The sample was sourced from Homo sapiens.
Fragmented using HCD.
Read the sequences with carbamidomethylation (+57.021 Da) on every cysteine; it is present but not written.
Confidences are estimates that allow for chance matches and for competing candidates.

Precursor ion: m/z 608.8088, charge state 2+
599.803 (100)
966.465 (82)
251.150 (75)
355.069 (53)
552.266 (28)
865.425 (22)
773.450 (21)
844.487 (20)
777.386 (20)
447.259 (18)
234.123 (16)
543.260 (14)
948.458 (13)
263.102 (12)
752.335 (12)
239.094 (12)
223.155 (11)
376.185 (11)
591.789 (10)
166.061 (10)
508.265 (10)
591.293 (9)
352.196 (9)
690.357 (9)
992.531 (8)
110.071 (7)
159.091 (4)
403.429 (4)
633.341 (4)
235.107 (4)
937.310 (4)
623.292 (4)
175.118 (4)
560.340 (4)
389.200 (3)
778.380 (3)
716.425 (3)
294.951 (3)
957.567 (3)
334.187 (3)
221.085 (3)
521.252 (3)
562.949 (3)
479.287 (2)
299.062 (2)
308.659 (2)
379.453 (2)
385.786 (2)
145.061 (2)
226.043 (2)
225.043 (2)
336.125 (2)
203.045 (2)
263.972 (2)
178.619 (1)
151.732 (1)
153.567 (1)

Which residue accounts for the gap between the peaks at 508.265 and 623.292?
The match is aspartate (D): gap 115.027, residue mass 115.027.

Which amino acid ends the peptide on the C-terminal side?
Arginine, i.e. R.

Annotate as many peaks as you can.
y1 +R (175.118); y3 +FW (508.265); y4 +D (623.292); y5 +E (752.335); y6 +I (865.425); y7 +T (966.465); y8(2+) +H (552.266); b2 +LH (251.150); b3 +T (352.196); y7-H2O (948.458); y8-H2O(2+) (543.260); b3-H2O (334.187); a2 (223.155); p-H2O(2+) (599.803); int. DF-CO (235.107); int. DF (263.102); imm H (110.071); imm W (159.091)

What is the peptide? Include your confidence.
LHTIEDFWR [very strong, 99%]

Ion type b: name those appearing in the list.
b2 and b3.

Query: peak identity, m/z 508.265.
m/z 508.265 represents y3, namely the last 3 residues (FWR), charge 1+.